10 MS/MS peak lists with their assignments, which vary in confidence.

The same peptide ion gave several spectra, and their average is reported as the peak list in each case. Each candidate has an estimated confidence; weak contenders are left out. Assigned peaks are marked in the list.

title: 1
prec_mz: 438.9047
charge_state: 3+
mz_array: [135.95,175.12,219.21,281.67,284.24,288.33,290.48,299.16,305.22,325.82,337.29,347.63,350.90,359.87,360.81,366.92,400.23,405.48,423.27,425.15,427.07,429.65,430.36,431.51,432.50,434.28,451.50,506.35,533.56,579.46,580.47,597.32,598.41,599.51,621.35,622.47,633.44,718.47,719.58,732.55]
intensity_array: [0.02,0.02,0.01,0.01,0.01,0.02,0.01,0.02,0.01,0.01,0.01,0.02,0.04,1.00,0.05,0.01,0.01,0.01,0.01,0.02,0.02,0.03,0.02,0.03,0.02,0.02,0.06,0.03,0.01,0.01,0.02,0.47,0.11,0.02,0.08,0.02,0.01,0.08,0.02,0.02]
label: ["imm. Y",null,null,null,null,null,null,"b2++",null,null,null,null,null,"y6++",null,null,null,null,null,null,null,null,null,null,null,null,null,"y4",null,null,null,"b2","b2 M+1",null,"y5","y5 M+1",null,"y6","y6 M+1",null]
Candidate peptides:
  [iTRAQ8plex]-EYPN[Deamidated]AFIR	99%

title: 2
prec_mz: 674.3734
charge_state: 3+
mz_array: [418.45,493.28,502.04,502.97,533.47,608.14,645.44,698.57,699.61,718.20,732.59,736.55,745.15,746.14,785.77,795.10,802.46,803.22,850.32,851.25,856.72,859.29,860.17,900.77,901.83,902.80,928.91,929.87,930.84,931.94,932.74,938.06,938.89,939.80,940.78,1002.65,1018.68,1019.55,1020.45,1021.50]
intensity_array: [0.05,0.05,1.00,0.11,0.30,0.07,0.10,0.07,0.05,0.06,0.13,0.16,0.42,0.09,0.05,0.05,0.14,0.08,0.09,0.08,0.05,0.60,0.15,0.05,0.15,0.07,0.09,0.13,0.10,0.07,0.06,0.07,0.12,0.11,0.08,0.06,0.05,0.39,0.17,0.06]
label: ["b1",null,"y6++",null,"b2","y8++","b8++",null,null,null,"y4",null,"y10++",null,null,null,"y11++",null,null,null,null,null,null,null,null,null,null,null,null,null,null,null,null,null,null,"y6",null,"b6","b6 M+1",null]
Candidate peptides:
  [iTRAQ8plex]-LDC[Carbamidomethyl]NPDNRPLAK[iTRAQ8plex]	98%

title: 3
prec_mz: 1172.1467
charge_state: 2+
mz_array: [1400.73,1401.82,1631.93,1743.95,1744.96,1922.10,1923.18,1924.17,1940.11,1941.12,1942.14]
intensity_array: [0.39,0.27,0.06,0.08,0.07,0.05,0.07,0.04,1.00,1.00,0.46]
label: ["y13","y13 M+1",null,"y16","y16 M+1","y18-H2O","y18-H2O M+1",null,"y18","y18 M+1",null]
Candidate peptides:
  [iTRAQ8plex]-VPVLETPEGPIFESNAIAR	60%

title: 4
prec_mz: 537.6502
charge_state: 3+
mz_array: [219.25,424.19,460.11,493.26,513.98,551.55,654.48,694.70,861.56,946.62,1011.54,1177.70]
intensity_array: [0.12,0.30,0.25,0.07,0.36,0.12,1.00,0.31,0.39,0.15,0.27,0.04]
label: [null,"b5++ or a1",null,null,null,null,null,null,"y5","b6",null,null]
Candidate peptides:
  [iTRAQ8plex]-FSNPPVDVK[iTRAQ8plex]	90%

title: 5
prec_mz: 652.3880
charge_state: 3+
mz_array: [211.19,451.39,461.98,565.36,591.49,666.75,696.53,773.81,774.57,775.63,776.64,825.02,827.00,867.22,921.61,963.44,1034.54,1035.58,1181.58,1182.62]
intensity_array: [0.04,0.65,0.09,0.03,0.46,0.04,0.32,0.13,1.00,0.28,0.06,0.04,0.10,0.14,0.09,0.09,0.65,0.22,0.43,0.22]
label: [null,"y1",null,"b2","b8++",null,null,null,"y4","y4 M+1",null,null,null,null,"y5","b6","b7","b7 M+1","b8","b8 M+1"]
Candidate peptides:
  [iTRAQ8plex]-MELVDAAFPLLK[iTRAQ8plex]	90%

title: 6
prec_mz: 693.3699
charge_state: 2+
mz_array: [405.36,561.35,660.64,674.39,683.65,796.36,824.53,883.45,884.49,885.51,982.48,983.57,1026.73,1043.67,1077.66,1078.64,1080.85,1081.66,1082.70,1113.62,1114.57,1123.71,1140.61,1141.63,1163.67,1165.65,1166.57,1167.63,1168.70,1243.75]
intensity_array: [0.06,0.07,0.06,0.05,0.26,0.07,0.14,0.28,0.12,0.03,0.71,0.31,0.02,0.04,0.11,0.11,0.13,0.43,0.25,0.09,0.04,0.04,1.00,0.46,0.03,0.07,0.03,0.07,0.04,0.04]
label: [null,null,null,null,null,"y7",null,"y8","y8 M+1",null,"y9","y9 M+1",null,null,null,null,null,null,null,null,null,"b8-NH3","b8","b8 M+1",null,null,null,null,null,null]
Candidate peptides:
  [iTRAQ8plex]-VVSSYNADAR	90%

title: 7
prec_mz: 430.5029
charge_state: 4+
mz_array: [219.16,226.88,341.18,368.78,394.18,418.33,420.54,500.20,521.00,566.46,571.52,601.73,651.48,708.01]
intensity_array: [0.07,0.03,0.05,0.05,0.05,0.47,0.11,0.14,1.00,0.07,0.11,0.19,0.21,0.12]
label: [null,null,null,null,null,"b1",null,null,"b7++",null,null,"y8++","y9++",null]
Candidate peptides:
  [iTRAQ8plex]-LVEEHGAVEK[iTRAQ8plex]	90%

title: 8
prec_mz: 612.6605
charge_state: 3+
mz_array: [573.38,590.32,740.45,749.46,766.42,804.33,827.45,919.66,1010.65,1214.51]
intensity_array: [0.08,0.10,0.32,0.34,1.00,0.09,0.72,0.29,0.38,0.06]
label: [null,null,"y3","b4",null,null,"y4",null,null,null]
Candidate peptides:
  [iTRAQ8plex]-VSEEFISEC[Carbamidomethyl]K[iTRAQ8plex]	90%

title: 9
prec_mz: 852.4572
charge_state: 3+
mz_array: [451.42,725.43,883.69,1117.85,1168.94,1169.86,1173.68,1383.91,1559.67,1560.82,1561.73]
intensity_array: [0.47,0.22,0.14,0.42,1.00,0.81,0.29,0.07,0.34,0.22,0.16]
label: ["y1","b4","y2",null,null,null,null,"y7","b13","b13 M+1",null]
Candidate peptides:
  [iTRAQ8plex]-MSAMSSASDNASDLK[iTRAQ8plex]K[iTRAQ8plex]	90%

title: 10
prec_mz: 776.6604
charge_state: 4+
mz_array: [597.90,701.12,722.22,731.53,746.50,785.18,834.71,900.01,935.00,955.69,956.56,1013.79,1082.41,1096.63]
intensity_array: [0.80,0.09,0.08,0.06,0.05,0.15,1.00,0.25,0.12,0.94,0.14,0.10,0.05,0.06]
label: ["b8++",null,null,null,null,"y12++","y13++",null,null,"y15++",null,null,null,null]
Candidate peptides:
  [iTRAQ8plex]-QDAFTLDVLEVPQGSGSGFVWDK[iTRAQ8plex]	60%

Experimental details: Sample from Arabidopsis thaliana. Fragmentation used: CID. Low-resolution MS/MS; allow 0.5 m/z on fragment masses.